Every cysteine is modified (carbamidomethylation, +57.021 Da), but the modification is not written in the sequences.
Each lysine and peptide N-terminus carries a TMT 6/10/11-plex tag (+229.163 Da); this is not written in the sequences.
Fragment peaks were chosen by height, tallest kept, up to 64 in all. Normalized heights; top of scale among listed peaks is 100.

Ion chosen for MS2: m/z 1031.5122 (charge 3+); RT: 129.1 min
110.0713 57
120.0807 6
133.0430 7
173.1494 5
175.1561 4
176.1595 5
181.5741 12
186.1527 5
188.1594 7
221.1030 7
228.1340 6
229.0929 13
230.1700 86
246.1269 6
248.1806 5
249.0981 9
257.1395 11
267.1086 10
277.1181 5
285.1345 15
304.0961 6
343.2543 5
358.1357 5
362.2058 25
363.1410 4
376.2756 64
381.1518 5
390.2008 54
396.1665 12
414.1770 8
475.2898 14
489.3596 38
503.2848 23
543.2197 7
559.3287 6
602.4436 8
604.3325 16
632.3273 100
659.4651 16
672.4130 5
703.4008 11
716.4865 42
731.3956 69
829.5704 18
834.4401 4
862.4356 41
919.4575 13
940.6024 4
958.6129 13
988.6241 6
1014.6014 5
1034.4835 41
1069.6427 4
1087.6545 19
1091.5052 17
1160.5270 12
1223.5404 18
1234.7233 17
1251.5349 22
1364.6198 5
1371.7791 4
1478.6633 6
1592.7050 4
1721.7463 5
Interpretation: CIEVMGDGCLNNEHFEELGGILK
Confidence: 0.99
Mods: only the fixed ones
Formula: C127[13C]8H216N32[15N]2O42S3
Calculated mass: 3091.5183 Da
Precursor error: -1.1 ppm
Explained intensity: 91%
Bond coverage: 22 of 22
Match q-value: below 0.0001
Protein match: Importin-5 (Ipo5, Q8BKC5)
Protein's organism: Mus musculus
Observed mass: 3091.515 Da
Annotated peaks:
| m/z | ion |
|---|---|
| 632.3273 | b3 |
| 230.1700 | cleaved tag |
| 731.3956 | b4 |
| 376.2756 | y1 |
| 110.0713 | immonium H |
| 390.2008 | b1 |
| 716.4865 | y5 |
| 862.4356 | b5 |
| 1034.4835 | b7 |
| 489.3596 | y2 |
| 362.2058 | a1 |
| 503.2848 | b2 |
| 1251.5349 | b9 |
| 1087.6545 | y8 |
| 829.5704 | y6 |
| 1223.5404 | a9 |
| 1091.5052 | b8 |
| 1234.7233 | y9 |
| 659.4651 | y4 |
| 604.3325 | a3 |
| 285.1345 | HF internal |
| 475.2898 | a2 |
| 958.6129 | y7 |
| 919.4575 | b6 |
| 229.0929 | NN internal |
| 396.1665 | EHF-H2O internal |
| 257.1395 | HF-CO internal |
| 703.4008 | a4 |
| 267.1086 | EH internal |
| 249.0981 | EH-H2O internal |
| 602.4436 | y3 |
| 414.1770 | EHF internal |
| 543.2197 | EHFE internal |
| 133.0430 | immonium C(cam) |
| 228.1340 | LN internal |
| 1478.6633 | b11 |
| 304.0961 | MGD internal |
| 120.0807 | immonium F |
| 1721.7463 | b13 |
| 277.1181 | FE internal |
| 1364.6198 | b10 |
| 358.1357 | NNE internal |
| 381.1518 | NEH internal |
| 834.4401 | a5 |
| 1592.7050 | b12 |
| 1371.7791 | y10 |
| 363.1410 | NEH-H2O internal |
| 1069.6427 | y8-H2O |
| 940.6024 | y7-H2O |

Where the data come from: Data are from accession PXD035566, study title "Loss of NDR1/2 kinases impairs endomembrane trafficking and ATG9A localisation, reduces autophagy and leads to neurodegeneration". The sample is from Mus musculus. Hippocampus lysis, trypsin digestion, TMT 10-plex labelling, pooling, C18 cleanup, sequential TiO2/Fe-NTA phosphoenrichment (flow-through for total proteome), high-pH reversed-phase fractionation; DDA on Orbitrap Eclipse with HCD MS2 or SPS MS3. Recorded for this sample: strain: C57BL/6J background; material: hippocampus; time: postnatal day 20; extract: total proteome (phospho-enrichment flow-through), high-pH reversed-phase fraction; tmt mix: 5 control and 5 Ndr1/2 double knockout hippocampi; fraction: high-pH fraction 4. The sample was digested using trypsin. Run on Orbitrap Eclipse, fragmented with HCD.